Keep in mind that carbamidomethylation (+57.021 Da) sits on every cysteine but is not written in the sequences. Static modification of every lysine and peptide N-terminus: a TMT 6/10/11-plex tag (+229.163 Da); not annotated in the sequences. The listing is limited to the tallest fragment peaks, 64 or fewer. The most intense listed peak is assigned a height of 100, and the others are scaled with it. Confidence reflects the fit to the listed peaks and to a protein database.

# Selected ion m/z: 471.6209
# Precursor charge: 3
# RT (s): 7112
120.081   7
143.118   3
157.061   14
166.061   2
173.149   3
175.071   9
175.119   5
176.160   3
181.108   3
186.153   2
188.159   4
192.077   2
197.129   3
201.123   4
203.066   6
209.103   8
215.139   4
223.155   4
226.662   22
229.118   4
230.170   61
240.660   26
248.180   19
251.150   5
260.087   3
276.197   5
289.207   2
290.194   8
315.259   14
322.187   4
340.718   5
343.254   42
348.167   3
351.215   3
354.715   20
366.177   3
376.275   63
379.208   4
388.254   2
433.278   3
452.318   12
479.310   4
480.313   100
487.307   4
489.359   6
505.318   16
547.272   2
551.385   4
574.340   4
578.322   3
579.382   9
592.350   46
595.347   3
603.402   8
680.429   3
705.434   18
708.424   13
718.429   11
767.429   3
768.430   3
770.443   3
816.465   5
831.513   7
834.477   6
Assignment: IHVELSEK
Posterior probability: 99%
Elemental formula: C58[13C]8H111N13[15N]2O18; Precursor error: -2.3 ppm; Share of listed intensity explained: 69%; Protein match: Early endosome antigen 1 (EEA1, Q15075); Position in protein: 363-370; Order not shown by the fragments: none
Peak annotations: int(LS) at 201.12 | int(VE) at 229.12 | intact tag at 230.17 | b2++ at 240.66 | b3++ at 290.19 | a1 at 315.26 | b1 at 343.25 | int(HVE-H2O) at 348.17 | b4++ at 354.72 | int(HVE) at 366.18 | y1 at 376.28 | a2 at 452.32 | b2 at 480.31 | y2-H2O at 487.31 | y2 at 505.32 | a3 at 551.39 | y3-H2O at 574.34 | b3 at 579.38 | y3 at 592.35 | a4 at 680.43 | y4 at 705.43 | b4 at 708.42 | y5-H2O at 816.47 | y5 at 834.48

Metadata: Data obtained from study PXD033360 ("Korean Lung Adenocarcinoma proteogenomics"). This sample is of Homo sapiens origin. The sample: material: lung tissue; clinical group: never-smoker lung adenocarcinoma without EGFR or ALK alteration; extract: tryptic peptides, high-pH reversed-phase fraction, global proteome; fraction: 22. Digested with trypsin. Instrument used: Q Exactive. Fragmentation used: HCD.